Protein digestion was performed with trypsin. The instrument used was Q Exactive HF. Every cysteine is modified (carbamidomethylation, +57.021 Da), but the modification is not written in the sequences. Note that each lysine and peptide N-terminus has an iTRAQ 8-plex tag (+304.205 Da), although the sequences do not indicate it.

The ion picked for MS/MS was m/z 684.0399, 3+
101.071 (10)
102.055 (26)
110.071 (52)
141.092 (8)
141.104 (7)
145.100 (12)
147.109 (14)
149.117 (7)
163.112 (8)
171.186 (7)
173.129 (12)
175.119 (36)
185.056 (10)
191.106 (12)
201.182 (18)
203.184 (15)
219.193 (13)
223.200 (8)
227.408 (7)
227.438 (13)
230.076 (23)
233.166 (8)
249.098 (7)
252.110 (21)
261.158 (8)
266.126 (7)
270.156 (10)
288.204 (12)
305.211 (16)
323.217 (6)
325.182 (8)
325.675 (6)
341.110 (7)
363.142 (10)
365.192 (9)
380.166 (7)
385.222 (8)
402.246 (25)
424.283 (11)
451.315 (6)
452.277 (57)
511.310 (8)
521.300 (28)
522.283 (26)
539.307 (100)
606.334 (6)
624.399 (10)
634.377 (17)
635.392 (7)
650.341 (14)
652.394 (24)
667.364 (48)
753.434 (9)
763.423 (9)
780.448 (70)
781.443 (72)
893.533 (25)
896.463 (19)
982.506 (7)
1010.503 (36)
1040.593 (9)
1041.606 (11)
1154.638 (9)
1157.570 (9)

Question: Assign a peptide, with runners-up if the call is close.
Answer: FSLEN[Deamidated]NFLLQHNIR (0.98)

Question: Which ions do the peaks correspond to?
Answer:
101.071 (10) [imm. Q]
102.055 (26) [imm. E]
110.071 (52) [imm. H]
141.092 (8) [?]
141.104 (7) [?]
145.100 (12) [?]
147.109 (14) [?]
149.117 (7) [?]
163.112 (8) [?]
171.186 (7) [?]
173.129 (12) [?]
175.119 (36) [y1]
185.056 (10) [?]
191.106 (12) [?]
201.182 (18) [?]
203.184 (15) [?]
219.193 (13) [?]
223.200 (8) [?]
227.408 (7) [?]
227.438 (13) [?]
230.076 (23) [int(N[Deamidated]N)]
233.166 (8) [int(FL-28)]
249.098 (7) [?]
252.110 (21) [int(HN)]
261.158 (8) [int(FL)]
266.126 (7) [int(QH)]
270.156 (10) [y4^2+]
288.204 (12) [y2]
305.211 (16) [whole tag]
323.217 (6) [?]
325.182 (8) [?]
325.675 (6) [y5-17^2+]
341.110 (7) [?]
363.142 (10) [?]
365.192 (9) [int(HNI)]
380.166 (7) [int(QHN)]
385.222 (8) [y3-17]
402.246 (25) [y3]
424.283 (11) [a1]
451.315 (6) [?]
452.277 (57) [b1]
511.310 (8) [a2]
521.300 (28) [b2-18]
522.283 (26) [y4-17]
539.307 (100) [b2]
606.334 (6) [?]
624.399 (10) [a3]
634.377 (17) [b3-18]
635.392 (7) [?]
650.341 (14) [y5-17]
652.394 (24) [b3]
667.364 (48) [y5]
753.434 (9) [?]
763.423 (9) [b4-18]
780.448 (70) [y6]
781.443 (72) [b4]
893.533 (25) [y7]
896.463 (19) [b5]
982.506 (7) [a6]
1010.503 (36) [b6]
1040.593 (9) [y8]
1041.606 (11) [?]
1154.638 (9) [y9]
1157.570 (9) [b7]

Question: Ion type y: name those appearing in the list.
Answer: y1, y2, y3, y4, y5, y6, y7, y8 and y9.

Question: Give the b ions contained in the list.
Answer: b1, b2, b3, b4, b5, b6 and b7.

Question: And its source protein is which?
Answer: Signal transducer and activator of transcription (STAT1, A0A452E189), residues 156 to 169 (other genes whose proteins hold it: 10).